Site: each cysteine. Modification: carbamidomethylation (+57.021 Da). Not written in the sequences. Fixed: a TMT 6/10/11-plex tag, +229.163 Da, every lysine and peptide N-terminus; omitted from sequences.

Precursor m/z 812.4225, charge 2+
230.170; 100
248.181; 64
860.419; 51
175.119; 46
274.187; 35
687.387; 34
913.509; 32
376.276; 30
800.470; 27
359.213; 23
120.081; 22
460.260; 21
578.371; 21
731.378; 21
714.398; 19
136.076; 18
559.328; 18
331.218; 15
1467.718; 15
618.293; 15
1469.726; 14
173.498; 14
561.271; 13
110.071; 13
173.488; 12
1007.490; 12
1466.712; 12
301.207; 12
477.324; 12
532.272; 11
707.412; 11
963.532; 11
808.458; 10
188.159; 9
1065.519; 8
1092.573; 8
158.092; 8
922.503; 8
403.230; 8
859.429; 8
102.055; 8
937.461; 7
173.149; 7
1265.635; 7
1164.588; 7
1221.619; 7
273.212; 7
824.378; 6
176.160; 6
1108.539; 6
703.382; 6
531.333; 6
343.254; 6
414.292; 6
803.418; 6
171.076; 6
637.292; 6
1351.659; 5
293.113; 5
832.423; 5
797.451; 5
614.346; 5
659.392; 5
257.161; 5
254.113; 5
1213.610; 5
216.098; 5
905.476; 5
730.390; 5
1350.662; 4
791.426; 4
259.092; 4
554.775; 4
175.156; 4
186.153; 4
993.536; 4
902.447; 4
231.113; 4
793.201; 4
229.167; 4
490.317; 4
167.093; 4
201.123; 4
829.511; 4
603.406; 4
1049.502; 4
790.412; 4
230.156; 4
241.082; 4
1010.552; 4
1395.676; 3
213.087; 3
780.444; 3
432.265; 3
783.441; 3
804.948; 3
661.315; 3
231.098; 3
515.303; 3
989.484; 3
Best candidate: ETVQLYEEEVR (prob. 99%)
Chemical formula: C68[13C]4H115N16[15N]O25
Precursor error: -3.1 ppm
Share of listed intensity explained: 42%
Bonds covered: 10 of 10
Neutral mass: 1622.830 Da
Order taken from the database: none
Fragment matches: 230.170 = whole tag, 175.119 = y1, 274.187 = y2, 687.387 = b4, 800.470 = b5, 359.213 = b1, 460.260 = b2, 136.076 = Y immonium, 559.328 = b3, 331.218 = a1, 532.272 = y4, 963.532 = b6, 1065.519 = y8, 1092.573 = b7, 158.092 = y1-NH3, 403.230 = y3, 102.055 = E immonium, 937.461 = y7, 1265.635 = y10, 1164.588 = y9, 1221.619 = b8, 824.378 = y6, 531.333 = a3, 803.418 = precursor-H2O(2+), 1351.659 = b9 isotope, 659.392 = a4, 257.161 = y2-NH3, 1350.662 = b9, 432.265 = a2, 783.441 = b5-NH3, 661.315 = y5

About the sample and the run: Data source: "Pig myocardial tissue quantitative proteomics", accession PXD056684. Sampled organism(s): Sus scrofa domesticus. Conditions of this sample: strain: Large White; material: myocardial tissue. Protein digestion was performed with trypsin. Tandem mass spectra were obtained on Orbitrap Fusion by means of HCD fragmentation.